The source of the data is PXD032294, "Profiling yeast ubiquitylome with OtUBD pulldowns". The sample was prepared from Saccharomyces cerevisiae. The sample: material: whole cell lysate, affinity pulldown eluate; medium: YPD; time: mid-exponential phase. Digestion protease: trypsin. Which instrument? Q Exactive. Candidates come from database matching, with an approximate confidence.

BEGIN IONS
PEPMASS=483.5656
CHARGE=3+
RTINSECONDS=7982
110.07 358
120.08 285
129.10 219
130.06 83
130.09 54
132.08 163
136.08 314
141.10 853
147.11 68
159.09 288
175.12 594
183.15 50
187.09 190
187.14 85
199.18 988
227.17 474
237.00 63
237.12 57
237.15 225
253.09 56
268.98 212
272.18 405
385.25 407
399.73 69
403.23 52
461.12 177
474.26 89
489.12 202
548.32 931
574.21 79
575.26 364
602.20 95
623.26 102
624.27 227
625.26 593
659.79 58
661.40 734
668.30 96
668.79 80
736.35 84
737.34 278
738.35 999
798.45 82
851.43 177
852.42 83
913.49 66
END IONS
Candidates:
1. LWSC(mmts)DHIYPLR - 0.99
Elemental formula: C66H97N17O16S2; Error: +0.6 ppm; Stretches of unproven order: S3-C4, P9-L10
Peak assignments: 110.07: imm H, 136.08: imm Y, 159.09: imm W, 175.12: y(1), 272.18: a(2), 385.25: y(3), 399.73: y(6)²⁺, 489.12: internal SC(mmts)DH, 548.32: y(4), 575.26: y(9)²⁺, 659.79: y(10)-NH3²⁺, 661.40: y(5), 668.30: y(10)²⁺, 798.45: y(6), 913.49: y(7)